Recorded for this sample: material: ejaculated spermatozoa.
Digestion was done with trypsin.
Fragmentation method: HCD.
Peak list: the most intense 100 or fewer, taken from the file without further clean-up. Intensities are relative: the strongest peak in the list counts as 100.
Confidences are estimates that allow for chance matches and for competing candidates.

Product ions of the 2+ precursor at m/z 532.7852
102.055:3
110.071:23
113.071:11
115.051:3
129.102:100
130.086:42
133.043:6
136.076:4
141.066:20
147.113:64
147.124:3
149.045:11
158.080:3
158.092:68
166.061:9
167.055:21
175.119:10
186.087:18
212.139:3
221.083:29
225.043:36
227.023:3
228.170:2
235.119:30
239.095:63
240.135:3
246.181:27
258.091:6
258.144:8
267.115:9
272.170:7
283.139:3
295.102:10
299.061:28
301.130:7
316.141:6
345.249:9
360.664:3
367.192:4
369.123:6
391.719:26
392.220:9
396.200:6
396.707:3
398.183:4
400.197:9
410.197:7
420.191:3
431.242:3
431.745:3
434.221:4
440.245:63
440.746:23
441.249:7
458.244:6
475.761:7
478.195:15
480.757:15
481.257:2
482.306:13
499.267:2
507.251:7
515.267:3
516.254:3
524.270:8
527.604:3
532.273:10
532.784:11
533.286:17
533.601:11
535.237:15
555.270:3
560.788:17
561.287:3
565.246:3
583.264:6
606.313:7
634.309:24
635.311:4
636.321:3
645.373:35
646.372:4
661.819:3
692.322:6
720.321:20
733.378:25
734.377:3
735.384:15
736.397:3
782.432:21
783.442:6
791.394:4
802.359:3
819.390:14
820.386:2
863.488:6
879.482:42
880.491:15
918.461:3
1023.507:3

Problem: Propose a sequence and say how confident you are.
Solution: NAPHYHVVK 0.99

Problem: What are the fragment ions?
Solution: 129.102 is y1-H2O | 158.092 is a2 | 147.113 is y1 | 440.245 is y7++ | 130.086 is y1-NH3 | 879.482 is y7 | 645.373 is y5 | 235.119 is PH internal | 246.181 is y2 | 391.719 is y6++ | 733.378 is PHYHVV internal | 634.309 is PHYHV internal | 110.071 is imm H | 440.746 is y7++ 13C | 782.432 is y6 | 720.321 is b6 | 186.087 is b2 | 535.237 is PHYH internal | 880.491 is y7 13C | 819.390 is b7 | 482.306 is y4 | 532.784 is precursor++ | 400.197 is YHV internal | 345.249 is y3 | 392.220 is y6++ 13C | 524.270 is precursor-NH3++ | 475.761 is y8++ | 301.130 is HY internal | 410.197 is b7++ | 441.249 is y7++ 13C2 | 583.264 is b5 | 692.322 is a6 | 783.442 is y6 13C | 791.394 is a7 | 136.076 is imm Y | 635.311 is PHYHV internal 13C | 398.183 is PHY internal | 646.372 is y5 13C | 283.139 is b3 | 734.377 is PHYHVV internal 13C | 555.270 is a5 | 360.664 is b6++ | 802.359 is b7-NH3 | 565.246 is b5-H2O | 918.461 is b8 | 228.170 is y2-H2O | 499.267 is YHVV internal
Another precursor seems to contribute: M[Oxidation]KSDPC[Carbamidomethyl]KSLTSAEK, 3+, precursor 533.26. Ions: 434.221 is y4 | 478.195 is b4 | 735.384 is y7 | 863.488 is y8 | 1023.507 is y9